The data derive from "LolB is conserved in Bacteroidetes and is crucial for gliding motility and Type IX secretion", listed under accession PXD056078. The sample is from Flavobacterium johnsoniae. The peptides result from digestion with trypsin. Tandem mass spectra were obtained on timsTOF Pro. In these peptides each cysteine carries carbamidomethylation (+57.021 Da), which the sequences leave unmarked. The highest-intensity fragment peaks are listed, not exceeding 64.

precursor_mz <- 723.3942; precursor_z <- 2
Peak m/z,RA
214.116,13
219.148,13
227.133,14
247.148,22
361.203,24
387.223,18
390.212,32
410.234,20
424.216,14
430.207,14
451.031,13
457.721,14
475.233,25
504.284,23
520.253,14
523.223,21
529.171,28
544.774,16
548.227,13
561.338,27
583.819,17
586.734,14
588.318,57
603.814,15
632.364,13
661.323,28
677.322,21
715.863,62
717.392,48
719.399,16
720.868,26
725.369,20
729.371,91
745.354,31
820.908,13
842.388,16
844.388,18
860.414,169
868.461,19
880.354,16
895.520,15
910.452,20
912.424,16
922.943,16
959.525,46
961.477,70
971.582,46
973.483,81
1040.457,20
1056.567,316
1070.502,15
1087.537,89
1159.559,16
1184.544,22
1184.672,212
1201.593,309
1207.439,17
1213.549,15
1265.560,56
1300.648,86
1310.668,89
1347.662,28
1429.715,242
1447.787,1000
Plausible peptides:
* FNKPEINVTIDR (good)
Molecular formula: C64H104N18O20; Calculated mass: 1444.7674 Da; Mass error: +4.4 ppm; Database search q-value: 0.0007; Organism: Flavobacterium johnsoniae; Measured neutral mass: 1444.774 Da; Order taken from the database: F1-N2, E5-I6, N7-V8, T9-R12
Peak labels: b3 at 390.212; y4 at 504.284; y10-H2O²⁺ at 583.819; y6 at 717.392; y8 at 959.525; y9 at 1056.567; y10 at 1184.672